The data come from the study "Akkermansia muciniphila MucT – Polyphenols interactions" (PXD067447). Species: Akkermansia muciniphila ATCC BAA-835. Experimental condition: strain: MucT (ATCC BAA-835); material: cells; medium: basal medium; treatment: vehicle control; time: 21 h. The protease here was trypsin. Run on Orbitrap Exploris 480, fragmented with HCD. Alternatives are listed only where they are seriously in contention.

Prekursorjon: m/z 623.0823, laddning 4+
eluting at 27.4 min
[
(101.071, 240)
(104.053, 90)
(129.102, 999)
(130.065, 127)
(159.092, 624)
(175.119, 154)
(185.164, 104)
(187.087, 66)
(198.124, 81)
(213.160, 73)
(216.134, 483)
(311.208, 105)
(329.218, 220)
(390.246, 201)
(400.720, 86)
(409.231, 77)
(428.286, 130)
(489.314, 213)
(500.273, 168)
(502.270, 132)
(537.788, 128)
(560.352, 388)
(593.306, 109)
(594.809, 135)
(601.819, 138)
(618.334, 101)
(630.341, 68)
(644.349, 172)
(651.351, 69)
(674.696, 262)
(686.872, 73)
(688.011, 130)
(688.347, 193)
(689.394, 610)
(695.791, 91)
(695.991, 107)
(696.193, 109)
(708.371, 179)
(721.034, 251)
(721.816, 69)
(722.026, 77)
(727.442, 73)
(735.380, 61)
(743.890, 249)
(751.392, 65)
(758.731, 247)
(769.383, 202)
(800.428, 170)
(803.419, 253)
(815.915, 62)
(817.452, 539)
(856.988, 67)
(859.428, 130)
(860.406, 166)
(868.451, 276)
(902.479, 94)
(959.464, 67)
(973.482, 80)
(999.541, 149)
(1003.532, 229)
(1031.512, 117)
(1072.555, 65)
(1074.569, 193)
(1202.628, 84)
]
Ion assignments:
ion	m/z
y1 +R	175.119
y3 +SK	390.246
y4 +V	489.314
y5 +A	560.352
y6 +E	689.394
y7 +Q	817.452
y7++	409.231
y8 +W	1003.532
y8++	502.270
y9 +A	1074.569
y9++	537.788
y10 +Q	1202.628
y10++	601.819
y11++ +V	651.351
y12++ +A	686.872
y13++ +E	751.392
y14++ +E	815.915
y15++ +S	859.428
y18++ +TDK	1031.512
y18+++	688.011
y19+++ +V	721.034
y20+++ +I	758.731
b2 +SK	216.134
b3 +I	329.218
b4 +V	428.286
b11++	594.809
b13++ +VQ	708.371
b14++ +A	743.890
y7-NH3	800.428
y7-NH3++	400.720
y10-NH3++	593.306
b2-H2O	198.124
b3-H2O	311.208
b14-NH3++	735.380
internal IV-CO	185.164
internal IV	213.160
immonium Q	101.071
immonium W	159.092
y18+++ iso1	688.347
Proposed peptide: SKIVTDKSEEAVQAWQEAVSKR
Assignment confidence: 99%
PTMs: none
Chemical formula: C107H177N31O37
Monoisotopic mass: 2488.2922 Da
Mass error: +3.2 ppm
Share of listed intensity explained: 65%
Bonds covered: 17 of 21
Protein: Uncharacterized protein (Amuc_1704, B2UMG6)
Protein positions: 254-275
Organism: Akkermansia muciniphila
Residues the ladder does not order: S1-K2, T5-K7, S20-K21